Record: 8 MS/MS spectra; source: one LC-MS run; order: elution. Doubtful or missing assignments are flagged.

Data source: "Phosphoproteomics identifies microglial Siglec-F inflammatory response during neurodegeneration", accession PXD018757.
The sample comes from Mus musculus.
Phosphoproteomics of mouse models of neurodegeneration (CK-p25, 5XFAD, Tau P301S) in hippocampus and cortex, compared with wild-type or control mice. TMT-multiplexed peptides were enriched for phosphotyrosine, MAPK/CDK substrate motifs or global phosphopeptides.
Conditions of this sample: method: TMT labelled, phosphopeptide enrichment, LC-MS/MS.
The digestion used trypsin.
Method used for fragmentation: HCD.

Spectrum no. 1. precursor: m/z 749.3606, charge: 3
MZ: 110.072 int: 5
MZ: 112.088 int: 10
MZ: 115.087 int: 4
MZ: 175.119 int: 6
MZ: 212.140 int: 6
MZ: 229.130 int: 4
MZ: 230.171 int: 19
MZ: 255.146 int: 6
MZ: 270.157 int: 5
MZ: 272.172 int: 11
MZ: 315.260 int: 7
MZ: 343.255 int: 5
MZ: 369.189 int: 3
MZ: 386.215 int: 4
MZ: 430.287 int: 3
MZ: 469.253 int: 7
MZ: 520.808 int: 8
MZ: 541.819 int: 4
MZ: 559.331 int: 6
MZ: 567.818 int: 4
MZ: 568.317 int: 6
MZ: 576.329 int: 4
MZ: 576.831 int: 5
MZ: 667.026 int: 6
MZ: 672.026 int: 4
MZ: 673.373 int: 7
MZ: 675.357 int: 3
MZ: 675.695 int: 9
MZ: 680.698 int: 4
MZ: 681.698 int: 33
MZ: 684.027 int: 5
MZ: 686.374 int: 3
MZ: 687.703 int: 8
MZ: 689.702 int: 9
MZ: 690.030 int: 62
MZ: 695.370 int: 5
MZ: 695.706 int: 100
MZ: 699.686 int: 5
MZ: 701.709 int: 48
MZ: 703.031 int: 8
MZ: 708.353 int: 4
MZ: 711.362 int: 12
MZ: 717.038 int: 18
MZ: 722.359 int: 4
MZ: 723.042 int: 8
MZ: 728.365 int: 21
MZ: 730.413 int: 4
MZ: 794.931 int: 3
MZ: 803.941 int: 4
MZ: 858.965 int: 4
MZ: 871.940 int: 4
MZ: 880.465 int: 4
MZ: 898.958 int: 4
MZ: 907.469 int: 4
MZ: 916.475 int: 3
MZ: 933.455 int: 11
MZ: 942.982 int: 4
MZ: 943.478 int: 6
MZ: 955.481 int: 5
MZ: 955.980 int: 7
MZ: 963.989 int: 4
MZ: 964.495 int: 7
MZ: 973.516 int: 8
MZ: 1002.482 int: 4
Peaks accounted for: 175.119 (y1), 272.172 (y2), 386.215 (y3), 343.255 (b1), 430.287 (b2), 559.331 (b3), 673.373 (b4), 541.819 (b7(2+)), 255.146 (y2-NH3), 369.189 (y3-NH3), 469.253 (y4-CH4SO), 933.455 (y8-CH4SO), 576.329 (b8-H3PO4(2+)), 315.260 (a1), 110.072 (H immonium), 112.088 (R-NH3 immonium), 230.171 (cleaved tag), 576.831 (b8-H3PO4(2+) M+1)
First choice: [TMT6plex]-ISENPRRS[Phospho]PTHEM[Oxidation]NPR 0.85
Modifications: a TMT 6/10/11-plex tag on the N-terminus, phosphorylation on S8 and oxidation on M13 | Mass error: -1.2 ppm

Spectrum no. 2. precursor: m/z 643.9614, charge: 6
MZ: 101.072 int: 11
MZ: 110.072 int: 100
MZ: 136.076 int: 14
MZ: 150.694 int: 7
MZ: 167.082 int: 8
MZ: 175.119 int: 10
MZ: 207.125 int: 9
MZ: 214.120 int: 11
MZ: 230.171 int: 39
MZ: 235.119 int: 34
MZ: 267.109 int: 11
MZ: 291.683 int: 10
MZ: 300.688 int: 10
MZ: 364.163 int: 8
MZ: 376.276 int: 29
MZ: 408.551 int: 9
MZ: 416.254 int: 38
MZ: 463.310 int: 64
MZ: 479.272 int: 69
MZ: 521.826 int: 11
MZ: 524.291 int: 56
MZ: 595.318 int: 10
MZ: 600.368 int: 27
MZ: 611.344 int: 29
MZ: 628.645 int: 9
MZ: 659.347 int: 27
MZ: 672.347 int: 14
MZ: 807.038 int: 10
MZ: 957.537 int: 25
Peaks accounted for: 376.276 (y1), 463.310 (y2), 600.368 (y3), 300.688 (y3(2+)), 957.537 (y6), 479.272 (y6(2+)), 408.551 (y8(3+)), 416.254 (b3(2+)), 524.291 (b5(2+)), 291.683 (y3-H2O(2+)), 207.125 (int PH-CO), 235.119 (int PH), 267.109 (int HE), 364.163 (int PHE), 101.072 (Q immonium), 110.072 (H immonium), 136.076 (Y immonium), 230.171 (cleaved tag)
First choice: [TMT6plex]-EK[TMT6plex]DTDSTGS[Phospho]PDRDGM[Oxidation]QPS[Phospho]PHEPPYHSK[TMT6plex] 0.50 or [TMT6plex]-EK[TMT6plex]DTDS[Phospho]TGSPDRDGM[Oxidation]QPS[Phospho]PHEPPYHSK[TMT6plex] 0.10 or [TMT6plex]-EK[TMT6plex]DTDST[Phospho]GSPDRDGM[Oxidation]QPS[Phospho]PHEPPYHSK[TMT6plex] 0.10 or [TMT6plex]-EK[TMT6plex]DTDS[Phospho]TGS[Phospho]PDRDGM[Oxidation]QPSPHEPPYHSK[TMT6plex] 0.10

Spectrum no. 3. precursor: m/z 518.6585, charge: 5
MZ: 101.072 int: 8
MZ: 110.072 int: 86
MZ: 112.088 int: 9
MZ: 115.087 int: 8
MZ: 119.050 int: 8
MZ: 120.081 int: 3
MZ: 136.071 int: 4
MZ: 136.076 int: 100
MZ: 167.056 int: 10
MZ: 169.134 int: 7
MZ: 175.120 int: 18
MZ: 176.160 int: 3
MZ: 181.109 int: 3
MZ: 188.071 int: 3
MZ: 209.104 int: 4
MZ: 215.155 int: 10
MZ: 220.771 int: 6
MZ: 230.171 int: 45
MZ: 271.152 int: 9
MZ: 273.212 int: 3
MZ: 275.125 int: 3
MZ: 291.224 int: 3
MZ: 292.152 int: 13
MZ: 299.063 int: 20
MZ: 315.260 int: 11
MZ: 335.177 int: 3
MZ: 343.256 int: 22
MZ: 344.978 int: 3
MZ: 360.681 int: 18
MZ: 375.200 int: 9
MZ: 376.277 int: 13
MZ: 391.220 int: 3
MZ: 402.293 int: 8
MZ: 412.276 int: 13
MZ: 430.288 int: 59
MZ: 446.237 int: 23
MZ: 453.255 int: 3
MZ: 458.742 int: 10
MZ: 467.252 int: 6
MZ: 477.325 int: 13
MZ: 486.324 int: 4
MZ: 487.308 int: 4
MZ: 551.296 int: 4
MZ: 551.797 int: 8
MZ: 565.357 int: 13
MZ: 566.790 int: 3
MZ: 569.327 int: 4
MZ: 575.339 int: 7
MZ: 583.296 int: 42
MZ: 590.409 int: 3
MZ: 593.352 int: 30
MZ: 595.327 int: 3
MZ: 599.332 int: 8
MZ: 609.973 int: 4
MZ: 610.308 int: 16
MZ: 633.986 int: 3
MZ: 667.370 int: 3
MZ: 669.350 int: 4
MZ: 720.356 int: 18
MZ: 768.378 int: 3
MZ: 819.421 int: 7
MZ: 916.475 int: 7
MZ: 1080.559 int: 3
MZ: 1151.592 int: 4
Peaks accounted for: 175.120 (y1), 375.200 (y3), 446.237 (y4), 583.296 (y5), 292.152 (y5(2+)), 720.356 (y6), 360.681 (y6(2+)), 819.421 (y7), 916.475 (y8), 458.742 (y8(2+)), 335.177 (y9(3+)), 343.256 (b1), 430.288 (b2), 593.352 (b3), 412.276 (b2-H2O), 575.339 (b3-H2O), 599.332 (b10-H3PO4(2+)), 315.260 (a1), 402.293 (a2), 565.357 (a3), 181.109 (int HA-CO), 209.104 (int HA), 271.152 (int GGR), 275.125 (int HH), 110.072 (H immonium), 112.088 (R-NH3 immonium), 136.076 (Y immonium), 230.171 (cleaved tag)
First choice: [TMT6plex]-LSYAGGRPPS[Phospho]YAGSPVHHAAER 0.50 or [TMT6plex]-LSYAGGRPPSYAGS[Phospho]PVHHAAER 0.40 or [TMT6plex]-LSYAGGRPPSY[Phospho]AGSPVHHAAER 0.05

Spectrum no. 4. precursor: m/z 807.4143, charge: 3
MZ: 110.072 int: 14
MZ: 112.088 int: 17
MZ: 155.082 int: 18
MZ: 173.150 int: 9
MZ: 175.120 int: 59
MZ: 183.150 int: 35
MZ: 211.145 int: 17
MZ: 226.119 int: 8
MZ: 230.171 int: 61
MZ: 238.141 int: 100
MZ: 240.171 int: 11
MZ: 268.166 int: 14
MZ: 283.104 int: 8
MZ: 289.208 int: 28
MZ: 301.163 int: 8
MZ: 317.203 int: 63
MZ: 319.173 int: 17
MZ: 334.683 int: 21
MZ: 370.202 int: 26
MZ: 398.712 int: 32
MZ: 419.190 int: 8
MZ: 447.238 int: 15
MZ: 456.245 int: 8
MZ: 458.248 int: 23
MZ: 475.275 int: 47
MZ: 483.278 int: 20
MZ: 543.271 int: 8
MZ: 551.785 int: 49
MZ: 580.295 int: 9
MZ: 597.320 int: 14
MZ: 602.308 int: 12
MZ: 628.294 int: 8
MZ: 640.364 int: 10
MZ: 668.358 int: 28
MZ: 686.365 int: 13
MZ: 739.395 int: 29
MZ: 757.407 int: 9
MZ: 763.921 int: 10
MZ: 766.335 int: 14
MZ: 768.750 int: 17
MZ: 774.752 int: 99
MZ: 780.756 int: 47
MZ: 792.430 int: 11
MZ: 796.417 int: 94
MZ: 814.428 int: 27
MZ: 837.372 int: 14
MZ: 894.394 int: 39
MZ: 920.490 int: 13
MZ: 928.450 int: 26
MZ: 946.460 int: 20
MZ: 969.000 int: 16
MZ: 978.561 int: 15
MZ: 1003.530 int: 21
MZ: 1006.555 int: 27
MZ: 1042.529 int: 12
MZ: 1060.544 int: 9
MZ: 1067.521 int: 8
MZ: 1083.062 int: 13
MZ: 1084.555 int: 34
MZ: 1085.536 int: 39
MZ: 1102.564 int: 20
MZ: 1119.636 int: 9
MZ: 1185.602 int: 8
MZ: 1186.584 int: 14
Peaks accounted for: 175.120 (y1), 475.275 (y4), 238.141 (y4(2+)), 1102.564 (y10), 551.785 (y10(2+)), 602.308 (y11(2+)), 763.921 (y14(2+)), 792.430 (y15(2+)), 920.490 (y19(2+)), 317.203 (b1), 766.335 (b6), 837.372 (b7), 894.394 (b8), 458.248 (y4-NH3), 686.365 (y6-NH3), 1084.555 (y10-H2O), 1085.536 (y10-NH3), 543.271 (y10-NH3(2+)), 1185.602 (y11-H2O), 1186.584 (y11-NH3), 1003.530 (y21-H3PO4(2+)), 483.278 (b3-H3PO4), 597.320 (b5-H3PO4), 668.358 (b6-H3PO4), 739.395 (b7-H3PO4), 796.417 (b8-H3PO4), 1006.555 (b10-H3PO4), 1119.636 (b11-H3PO4), 289.208 (a1), 774.752 (p-H3PO4(3+)), 155.082 (int GP), 183.150 (int PL-CO), 211.145 (int PL), 226.119 (int AGP), 268.166 (int GPL), 301.163 (int GSR), 628.294 (int PSQSLD), 112.088 (R-NH3 immonium), 230.171 (cleaved tag)
First choice: [TMT6plex]-SPS[Phospho]GGAAGPLLTPSQSLDGSRR 0.90 or [TMT6plex]-S[Phospho]PSGGAAGPLLTPSQSLDGSRR 0.05
Modifications: a TMT 6/10/11-plex tag on the N-terminus and phosphorylation on S3 | Mass error: +6.2 ppm

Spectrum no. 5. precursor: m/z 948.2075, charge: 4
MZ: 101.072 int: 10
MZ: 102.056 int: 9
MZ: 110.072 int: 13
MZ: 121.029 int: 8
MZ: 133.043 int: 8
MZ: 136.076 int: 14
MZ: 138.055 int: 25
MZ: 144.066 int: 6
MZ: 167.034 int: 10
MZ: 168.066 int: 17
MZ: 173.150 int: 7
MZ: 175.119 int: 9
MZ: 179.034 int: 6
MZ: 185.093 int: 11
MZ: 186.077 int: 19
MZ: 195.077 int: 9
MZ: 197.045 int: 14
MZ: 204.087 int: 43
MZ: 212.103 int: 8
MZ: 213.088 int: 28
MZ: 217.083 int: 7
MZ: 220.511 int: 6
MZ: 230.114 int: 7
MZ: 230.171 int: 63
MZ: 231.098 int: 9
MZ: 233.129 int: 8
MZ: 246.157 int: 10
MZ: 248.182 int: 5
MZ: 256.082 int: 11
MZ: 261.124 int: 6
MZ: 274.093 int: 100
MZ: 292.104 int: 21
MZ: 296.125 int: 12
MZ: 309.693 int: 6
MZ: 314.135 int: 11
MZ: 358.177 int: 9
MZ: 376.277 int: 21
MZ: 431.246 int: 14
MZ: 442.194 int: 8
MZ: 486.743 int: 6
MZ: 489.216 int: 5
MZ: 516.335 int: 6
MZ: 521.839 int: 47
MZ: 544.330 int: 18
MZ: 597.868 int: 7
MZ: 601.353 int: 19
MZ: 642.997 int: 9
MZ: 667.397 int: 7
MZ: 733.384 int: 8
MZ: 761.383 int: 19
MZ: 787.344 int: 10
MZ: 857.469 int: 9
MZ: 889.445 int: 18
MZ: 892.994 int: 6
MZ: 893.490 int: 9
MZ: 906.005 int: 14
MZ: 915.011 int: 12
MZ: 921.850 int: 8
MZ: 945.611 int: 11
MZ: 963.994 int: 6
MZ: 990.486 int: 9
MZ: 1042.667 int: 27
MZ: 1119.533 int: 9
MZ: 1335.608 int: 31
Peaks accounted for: 376.277 (y1), 246.157 (y2(2+)), 945.611 (y4), 1042.667 (y5), 521.839 (y5(2+)), 963.994 (y13(2+)), 642.997 (y13(3+)), 431.246 (b3), 544.330 (b4), 601.353 (b5), 761.383 (b6), 889.445 (b7), 990.486 (b8), 1119.533 (b9), 1335.608 (b11), 915.011 (y13-H3PO4(2+)), 516.335 (a4), 733.384 (a6), 212.103 (int GAT-H2O), 230.114 (int GAT), 296.125 (int TDP-H2O), 314.135 (int TDP), 358.177 (int PPY), 442.194 (int PDTQ), 489.216 (int PPYM), 667.397 (int PPK[TMT6plex]D), 101.072 (Q immonium), 102.056 (E immonium), 133.043 (C(cam) immonium), 136.076 (Y immonium), 230.171 (cleaved tag)
First choice: [TMT6plex]-GGSLGC[Carbamidomethyl]QTETDPDTQSPPYMGATS[Phospho]PPK[TMT6plex]DK[TMT6plex] 0.55 or [TMT6plex]-GGSLGC[Carbamidomethyl]QTETDPDTQSPPY[Phospho]MGATSPPK[TMT6plex]DK[TMT6plex] 0.15 or [TMT6plex]-GGSLGC[Carbamidomethyl]QTETDPDTQSPPYMGAT[Phospho]SPPK[TMT6plex]DK[TMT6plex] 0.10 or [TMT6plex]-GGSLGC[Carbamidomethyl]QTETDPDTQS[Phospho]PPYMGATSPPK[TMT6plex]DK[TMT6plex] 0.10

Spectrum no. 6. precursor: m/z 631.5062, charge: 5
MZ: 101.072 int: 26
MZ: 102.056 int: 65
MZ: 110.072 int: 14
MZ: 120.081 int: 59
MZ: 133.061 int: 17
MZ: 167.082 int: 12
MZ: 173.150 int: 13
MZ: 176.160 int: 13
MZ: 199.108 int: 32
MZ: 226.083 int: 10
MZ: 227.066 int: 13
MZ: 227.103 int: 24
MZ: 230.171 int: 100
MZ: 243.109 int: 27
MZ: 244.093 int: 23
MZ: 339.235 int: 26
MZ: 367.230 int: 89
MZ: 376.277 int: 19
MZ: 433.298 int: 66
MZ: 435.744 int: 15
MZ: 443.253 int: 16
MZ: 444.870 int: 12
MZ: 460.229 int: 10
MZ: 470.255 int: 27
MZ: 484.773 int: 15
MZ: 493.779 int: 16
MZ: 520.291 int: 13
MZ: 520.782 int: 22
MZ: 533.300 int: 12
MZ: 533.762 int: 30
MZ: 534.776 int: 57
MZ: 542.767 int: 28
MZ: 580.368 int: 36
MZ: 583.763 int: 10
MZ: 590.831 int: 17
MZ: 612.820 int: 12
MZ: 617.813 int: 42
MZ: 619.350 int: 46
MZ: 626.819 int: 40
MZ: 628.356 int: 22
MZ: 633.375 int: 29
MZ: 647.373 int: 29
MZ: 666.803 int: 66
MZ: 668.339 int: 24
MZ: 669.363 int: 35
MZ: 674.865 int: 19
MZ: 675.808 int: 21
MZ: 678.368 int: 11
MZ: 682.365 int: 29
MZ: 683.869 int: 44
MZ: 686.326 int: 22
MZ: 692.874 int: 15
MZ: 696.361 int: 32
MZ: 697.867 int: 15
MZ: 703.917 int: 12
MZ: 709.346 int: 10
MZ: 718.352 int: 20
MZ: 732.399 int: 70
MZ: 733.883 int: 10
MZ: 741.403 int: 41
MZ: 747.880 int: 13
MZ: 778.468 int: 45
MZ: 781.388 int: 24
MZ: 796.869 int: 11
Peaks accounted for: 376.277 (y1), 433.298 (y2), 580.368 (y3), 778.468 (y5), 668.339 (y9(2+)), 781.388 (y11(2+)), 367.230 (b1), 435.744 (b5(2+)), 583.763 (b7(2+)), 675.808 (b9(2+)), 796.869 (b11(2+)), 619.350 (y9-H3PO4(2+)), 683.869 (y10-H3PO4(2+)), 732.399 (y11-H3PO4(2+)), 533.300 (b3-H2O), 470.255 (b6-H3PO4(2+)), 534.776 (b7-H3PO4(2+)), 626.819 (b9-H3PO4(2+)), 666.803 (b9-H2O(2+)), 747.880 (b11-H3PO4(2+)), 339.235 (a1), 199.108 (int PT), 227.103 (int EP), 102.056 (E immonium), 110.072 (H immonium), 120.081 (F immonium), 230.171 (cleaved tag)
First choice: [TMT6plex]-HPSYRS[Phospho]EPSLEPESFRS[Phospho]PTFGK[TMT6plex] 0.85 or [TMT6plex]-HPSYRS[Phospho]EPSLEPES[Phospho]FRSPTFGK[TMT6plex] 0.10
Modifications: a TMT 6/10/11-plex tag on the N-terminus, phosphorylation on S6, phosphorylation on S17 and a TMT 6/10/11-plex tag on K22 | Mass error: +5.4 ppm

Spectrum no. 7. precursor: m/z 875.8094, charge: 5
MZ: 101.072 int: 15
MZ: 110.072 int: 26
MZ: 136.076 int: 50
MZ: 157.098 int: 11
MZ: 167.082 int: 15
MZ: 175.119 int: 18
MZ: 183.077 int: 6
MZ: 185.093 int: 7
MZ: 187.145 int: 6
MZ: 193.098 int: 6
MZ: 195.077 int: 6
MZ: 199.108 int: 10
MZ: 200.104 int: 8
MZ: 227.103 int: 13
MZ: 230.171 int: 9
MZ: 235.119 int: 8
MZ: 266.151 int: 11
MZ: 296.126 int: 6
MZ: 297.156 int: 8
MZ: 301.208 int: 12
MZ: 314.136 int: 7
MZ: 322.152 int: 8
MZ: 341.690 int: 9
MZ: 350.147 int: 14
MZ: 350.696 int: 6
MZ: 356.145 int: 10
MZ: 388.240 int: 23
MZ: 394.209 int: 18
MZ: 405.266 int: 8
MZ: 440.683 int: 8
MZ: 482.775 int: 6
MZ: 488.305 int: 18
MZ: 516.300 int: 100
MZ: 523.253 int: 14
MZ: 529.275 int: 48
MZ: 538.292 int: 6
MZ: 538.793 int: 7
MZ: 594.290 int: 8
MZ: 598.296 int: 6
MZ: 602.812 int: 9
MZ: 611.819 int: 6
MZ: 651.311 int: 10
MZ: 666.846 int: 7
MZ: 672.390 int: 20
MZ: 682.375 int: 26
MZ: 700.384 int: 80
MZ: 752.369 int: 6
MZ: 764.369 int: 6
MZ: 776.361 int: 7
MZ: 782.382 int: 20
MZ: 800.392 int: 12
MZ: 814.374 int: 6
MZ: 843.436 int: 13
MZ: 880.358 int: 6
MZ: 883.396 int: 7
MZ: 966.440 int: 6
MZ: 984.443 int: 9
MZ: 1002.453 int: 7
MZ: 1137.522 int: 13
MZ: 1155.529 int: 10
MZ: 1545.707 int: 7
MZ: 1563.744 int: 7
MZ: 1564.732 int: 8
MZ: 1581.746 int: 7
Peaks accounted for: 175.119 (y1), 529.275 (y4), 880.358 (y7), 440.683 (y7(2+)), 301.208 (b1), 388.240 (b2), 516.300 (b3), 700.384 (b5), 598.296 (y5-H3PO4), 782.382 (y7-H3PO4), 1137.522 (y10-H3PO4), 1563.744 (y14-H3PO4), 682.375 (b5-H2O), 488.305 (a3), 672.390 (a5), 157.098 (int PS-CO), 167.082 (int PS-H2O), 185.093 (int PS), 199.108 (int TP), 200.104 (int AQ), 227.103 (int PE), 235.119 (int HP), 266.151 (int PPA), 296.126 (int TPD-H2O), 297.156 (int PAQ), 314.136 (int TPD), 322.152 (int HPS), 350.147 (int PDH), 356.145 (int PEE), 394.209 (int PPAQ), 523.253 (int PPAQE), 594.290 (int PPAQEA), 101.072 (Q immonium), 110.072 (H immonium), 136.076 (Y immonium), 230.171 (cleaved tag)
First choice: [TMT6plex]-ASQPSPPAQEAGYSTLAQSYTPDHPSELPEEPSS[Phospho]PQER 0.85
Modifications: a TMT 6/10/11-plex tag on the N-terminus and phosphorylation on S34 | Mass error: +6.9 ppm

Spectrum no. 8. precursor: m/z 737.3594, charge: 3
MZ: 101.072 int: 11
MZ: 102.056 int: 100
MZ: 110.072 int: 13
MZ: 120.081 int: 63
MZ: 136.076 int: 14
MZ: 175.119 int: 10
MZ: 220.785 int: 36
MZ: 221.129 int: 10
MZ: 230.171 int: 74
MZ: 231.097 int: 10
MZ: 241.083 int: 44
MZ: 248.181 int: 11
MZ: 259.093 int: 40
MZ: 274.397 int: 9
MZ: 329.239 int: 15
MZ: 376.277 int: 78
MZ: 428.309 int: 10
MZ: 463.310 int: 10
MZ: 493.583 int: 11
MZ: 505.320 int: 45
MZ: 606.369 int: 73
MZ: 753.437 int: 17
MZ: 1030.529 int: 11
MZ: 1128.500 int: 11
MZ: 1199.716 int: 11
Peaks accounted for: 376.277 (y1), 505.320 (y2), 606.369 (y3), 753.437 (y4), 329.239 (b1), 428.309 (b2), 1128.500 (b8), 1030.529 (b8-H3PO4), 231.097 (int TE), 241.083 (int EE-H2O), 259.093 (int EE), 102.056 (E immonium), 120.081 (F immonium), 230.171 (cleaved tag)
First choice: [TMT6plex]-VVSS[Phospho]TSEEEEAFTEK[TMT6plex] 0.35 or [TMT6plex]-VVS[Phospho]STSEEEEAFTEK[TMT6plex] 0.30 or [TMT6plex]-VVSSTS[Phospho]EEEEAFTEK[TMT6plex] 0.20 or [TMT6plex]-VVSST[Phospho]SEEEEAFTEK[TMT6plex] 0.15